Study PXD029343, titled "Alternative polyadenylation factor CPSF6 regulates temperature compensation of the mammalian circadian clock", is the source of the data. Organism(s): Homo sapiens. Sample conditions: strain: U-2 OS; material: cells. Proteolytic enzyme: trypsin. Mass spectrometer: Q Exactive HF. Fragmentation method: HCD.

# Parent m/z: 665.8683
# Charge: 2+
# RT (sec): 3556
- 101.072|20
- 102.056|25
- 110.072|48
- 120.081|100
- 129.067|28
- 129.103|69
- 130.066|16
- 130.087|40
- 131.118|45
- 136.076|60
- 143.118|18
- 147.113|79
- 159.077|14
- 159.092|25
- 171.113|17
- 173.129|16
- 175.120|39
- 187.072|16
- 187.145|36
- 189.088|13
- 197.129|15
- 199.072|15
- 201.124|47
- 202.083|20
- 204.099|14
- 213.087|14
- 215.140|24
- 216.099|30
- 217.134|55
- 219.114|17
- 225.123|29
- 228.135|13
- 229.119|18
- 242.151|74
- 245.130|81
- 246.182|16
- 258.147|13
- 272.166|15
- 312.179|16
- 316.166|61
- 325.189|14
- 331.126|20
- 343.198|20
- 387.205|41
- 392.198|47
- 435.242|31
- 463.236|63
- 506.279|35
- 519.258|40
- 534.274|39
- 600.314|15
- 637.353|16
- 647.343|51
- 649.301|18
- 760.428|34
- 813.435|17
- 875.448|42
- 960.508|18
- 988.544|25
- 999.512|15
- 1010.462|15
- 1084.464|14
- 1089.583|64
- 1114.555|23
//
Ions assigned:
147.113 → y1 +K
647.343 → y6
760.428 → y7 +I
875.448 → y8 +D
988.544 → y9 +L
1089.583 → y10 +T
242.151 → b2 +LQ
343.198 → b3 +T
129.103 → y1-H2O
130.087 → y1-NH3
258.147 → y2-H2O
600.314 → y11-H2O(2+)
225.123 → b2-NH3
325.189 → b3-H2O
101.072 → imm(Q)
102.056 → imm(E)
Putative peptide: LQTLDIGSNLEK
Certainty: 0.99
Molecular formula: C57H99N15O21; Error: +6.0 ppm; Explained intensity: 30%; Backbone bonds with an ion: 6 of 11; Neutral mass: 1329.722 Da